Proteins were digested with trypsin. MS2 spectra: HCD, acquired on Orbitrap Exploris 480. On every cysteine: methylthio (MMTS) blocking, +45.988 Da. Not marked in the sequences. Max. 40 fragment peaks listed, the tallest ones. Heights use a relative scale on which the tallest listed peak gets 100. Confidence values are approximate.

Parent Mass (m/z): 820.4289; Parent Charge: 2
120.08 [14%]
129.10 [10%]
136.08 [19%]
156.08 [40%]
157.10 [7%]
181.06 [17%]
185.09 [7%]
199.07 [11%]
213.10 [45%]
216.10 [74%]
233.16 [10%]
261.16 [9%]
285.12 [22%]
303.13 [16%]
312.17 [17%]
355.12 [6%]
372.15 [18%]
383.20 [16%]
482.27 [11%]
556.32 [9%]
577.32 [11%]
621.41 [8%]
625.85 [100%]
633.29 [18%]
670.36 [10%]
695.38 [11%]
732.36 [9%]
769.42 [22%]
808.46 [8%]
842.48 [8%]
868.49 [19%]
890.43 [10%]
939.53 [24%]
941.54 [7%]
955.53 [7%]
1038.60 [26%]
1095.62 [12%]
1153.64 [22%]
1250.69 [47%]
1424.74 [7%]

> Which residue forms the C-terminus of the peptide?
The residue is histidine (H).

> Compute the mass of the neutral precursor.
1638.843 Da, which is the difference m/z − 1.00728 multiplied by 2.

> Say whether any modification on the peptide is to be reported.
No.

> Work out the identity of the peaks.
| m/z | ion |
|---|---|
| 156.08 | y1 +H |
| 213.10 | y2 +G |
| 312.17 | y3 +V |
| 383.20 | y4 +A |
| 482.27 | y5 +V |
| 695.38 | y7 +NV |
| 808.46 | y8 +L |
| 955.53 | y9 +F |
| 1153.64 | y11 +PT |
| 577.32 | y11++ |
| 1250.69 | y12 +P |
| 625.85 | y12++ |
| 1424.74 | y14 +SS |
| 216.10 | b2 +SQ |
| 303.13 | b3 +S |
| 199.07 | b2-NH3 |
| 285.12 | b3-H2O |
| 372.15 | b4-H2O |
| 129.10 | internal VG-CO |
| 157.10 | internal VG |
| 185.09 | internal SP |
| 233.16 | internal FL-CO |
| 261.16 | internal FL |
| 556.32 | internal PPTFL |
| 670.36 | internal PPTFLN |
| 120.08 | imm(F) |

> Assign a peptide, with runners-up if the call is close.
1. SQSSPPTFLNVVAVGH	good, 90%